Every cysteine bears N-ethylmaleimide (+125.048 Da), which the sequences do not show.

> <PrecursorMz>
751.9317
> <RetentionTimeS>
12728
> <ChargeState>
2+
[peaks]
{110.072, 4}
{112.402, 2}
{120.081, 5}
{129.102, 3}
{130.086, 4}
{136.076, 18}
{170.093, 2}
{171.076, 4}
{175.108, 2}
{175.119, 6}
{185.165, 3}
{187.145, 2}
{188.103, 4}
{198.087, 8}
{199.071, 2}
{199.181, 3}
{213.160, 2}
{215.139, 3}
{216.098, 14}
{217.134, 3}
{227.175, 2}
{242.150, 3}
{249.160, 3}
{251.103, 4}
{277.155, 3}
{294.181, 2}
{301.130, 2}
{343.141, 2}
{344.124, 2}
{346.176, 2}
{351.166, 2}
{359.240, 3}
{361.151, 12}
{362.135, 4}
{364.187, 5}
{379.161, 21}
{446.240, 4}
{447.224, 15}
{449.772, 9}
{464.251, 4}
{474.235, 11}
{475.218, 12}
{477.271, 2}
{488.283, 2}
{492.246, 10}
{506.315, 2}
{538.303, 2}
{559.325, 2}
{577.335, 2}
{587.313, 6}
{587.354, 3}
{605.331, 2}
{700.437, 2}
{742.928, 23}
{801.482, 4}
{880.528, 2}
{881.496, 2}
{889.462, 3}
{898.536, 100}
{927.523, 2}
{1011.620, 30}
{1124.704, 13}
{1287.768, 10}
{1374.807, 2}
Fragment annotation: 175.119 = y_1, 359.240 = y_3, 488.283 = y_4, 587.354 = y_5, 700.437 = y_6, 801.482 = y_7, 898.536 = y_8, 449.772 = y_8++, 1011.620 = y_9, 506.315 = y_9++, 1124.704 = y_10, 1287.768 = y_11, 1374.807 = y_12, 216.098 = b_2, 379.161 = b_3, 492.246 = b_4, 605.331 = b_5, 880.528 = y_8-H2O, 198.087 = b_2-H2O, 199.071 = b_2-NH3, 361.151 = b_3-H2O, 362.135 = b_3-NH3, 474.235 = b_4-H2O, 475.218 = b_4-NH3, 587.313 = b_5-H2O, 188.103 = a_2, 351.166 = a_3, 464.251 = a_4, 577.335 = a_5, 742.928 = precursor-H2O++, 185.165 = internal IV-CO, 187.145 = internal TI-CO, 199.181 = internal IL-CO, 213.160 = internal IV, 215.139 = internal TI, 227.175 = internal IL, 249.160 = internal YI-CO, 251.103 = internal SY, 277.155 = internal YI, 346.176 = internal SYI-H2O, 364.187 = internal SYI, 477.271 = internal SYIL, 136.076 = Imm-Y
Peptide call: QSYILPTIVEALR
Posterior probability: 99%
Modified residues: none; Monoisotopic mass: 1501.8504 Da; Precursor error: -1.1 ppm; Measured neutral mass: 1501.849 Da; Residues whose order the peaks leave open: A11-L12

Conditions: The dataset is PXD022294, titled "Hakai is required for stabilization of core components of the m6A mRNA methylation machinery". Taxon: Drosophila melanogaster. Conditions of this sample: strain: S2R+; material: cells; genotype: control knockdown (lacZ dsRNA). Proteolysis: trypsin. Precursors were fragmented using HCD; instrument: Q Exactive Plus.